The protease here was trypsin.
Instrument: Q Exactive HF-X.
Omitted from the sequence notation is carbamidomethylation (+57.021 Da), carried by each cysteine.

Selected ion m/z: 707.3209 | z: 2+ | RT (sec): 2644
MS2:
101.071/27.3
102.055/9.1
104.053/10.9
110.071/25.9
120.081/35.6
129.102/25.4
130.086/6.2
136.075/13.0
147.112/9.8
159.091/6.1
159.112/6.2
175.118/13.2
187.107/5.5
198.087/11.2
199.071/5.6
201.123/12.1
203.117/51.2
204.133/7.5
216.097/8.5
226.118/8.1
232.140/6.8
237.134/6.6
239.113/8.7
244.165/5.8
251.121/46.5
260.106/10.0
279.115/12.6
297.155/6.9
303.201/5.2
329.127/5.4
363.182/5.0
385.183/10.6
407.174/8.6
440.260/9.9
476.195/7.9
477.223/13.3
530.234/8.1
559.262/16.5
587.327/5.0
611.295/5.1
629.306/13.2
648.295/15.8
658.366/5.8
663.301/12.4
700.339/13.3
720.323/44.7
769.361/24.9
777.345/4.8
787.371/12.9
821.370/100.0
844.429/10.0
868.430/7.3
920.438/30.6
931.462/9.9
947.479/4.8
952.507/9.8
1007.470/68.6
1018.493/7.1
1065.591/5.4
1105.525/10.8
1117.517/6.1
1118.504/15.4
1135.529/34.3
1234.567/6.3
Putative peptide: FMQSVTGWNMGR [confident]
Elemental formula: C61H92N18O17S2; Theoretical neutral mass: 1412.6329 Da; Intensity explained: 59%; Cleavages seen: 10 of 11
Peak identities: imm Q = 101.071, imm M = 104.053, imm F = 120.081, imm W = 159.091, internal SV-CO = 159.112, y1 = 175.118, internal SV = 187.107, internal QS-H2O = 198.087, internal VT = 201.123, internal QS = 216.097, y2 = 232.140, a2 = 251.121, internal MQ = 260.106, b2 = 279.115, y3 = 363.182, b3 = 407.174, b4-H2O = 476.195, y4 = 477.223, y10-H2O²⁺ = 559.262, y5 = 663.301, y6 = 720.323, y7 = 821.370, y8 = 920.438, y9 = 1007.470, y10-H2O = 1117.517, y10-NH3 = 1118.504, y10 = 1135.529
Apparently also in the isolation window: HTFSGVASVESSSGEAFHVGK/3 at m/z 707.34, with y1 = 147.112, y2 = 204.133, b2 = 239.113, y3 = 303.201, y4 = 440.260, b5 = 530.234, y5 = 587.327, b6 = 629.306, y6 = 658.366, b7 = 700.339, b8 = 787.371, y8 = 844.429, y9 = 931.462, y10 = 1018.493, y11 = 1105.525, y12 = 1234.567